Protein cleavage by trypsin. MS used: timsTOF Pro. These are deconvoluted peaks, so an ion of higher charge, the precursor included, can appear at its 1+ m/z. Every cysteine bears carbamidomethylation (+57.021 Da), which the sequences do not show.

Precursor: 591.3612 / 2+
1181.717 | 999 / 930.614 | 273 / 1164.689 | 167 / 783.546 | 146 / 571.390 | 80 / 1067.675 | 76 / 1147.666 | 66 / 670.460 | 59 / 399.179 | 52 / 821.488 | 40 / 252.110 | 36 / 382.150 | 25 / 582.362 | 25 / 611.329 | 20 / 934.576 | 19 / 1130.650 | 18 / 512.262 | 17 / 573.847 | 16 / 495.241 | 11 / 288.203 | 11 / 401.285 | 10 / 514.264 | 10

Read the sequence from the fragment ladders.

Neutral precursor mass: 1180.708 Da, from m/z 591.3612 at charge 2+.

Start at 19.018 (water plus a proton) and follow the y series from the C-terminus:
y2 288.203: +269.185 = tentatively L/I + R, order unknown
y3 401.285: +113.082 = L/I
y5 571.390: +170.105 = tentatively A + V, or G + L/I, order unknown
y6 670.460: +99.070 = V
y7 783.546: +113.086 = L/I
y8 930.614: +147.068 = F
y9 1067.675: +137.061 = H
Whole peptide (MH+) minus the last y ion: 114.04 = N

Series: b; read from: N-terminus; start: a proton (1.007):
b2 252.110: +251.103 = tentatively H + N, order unknown
b3 399.179: +147.069 = F
b4 512.262: +113.083 = L/I
b5 611.329: +99.067 = V

The steps fix NHFLV(170.105 Da)L(269.185 Da), where a mass stands for residues that they leave open. I and L are not distinguished.

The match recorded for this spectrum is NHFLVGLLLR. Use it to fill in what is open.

170.105 = GL (calculated 170.106)
269.185 = LR (calculated 269.185)
Its calculated mass is 1180.708 Da, and the precursor gives 1180.708.

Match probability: 0.99
Annotation: y2 (288.203); y3 (401.285); y5 (571.390); y6 (670.460); y7 (783.546); y8 (930.614); y9 (1067.675); b2 (252.110); b3 (399.179); b4 (512.262); b5 (611.329); b3-NH3 (382.150); b4-NH3 (495.241); precursor-H2O++ (582.362); precursor (1181.717)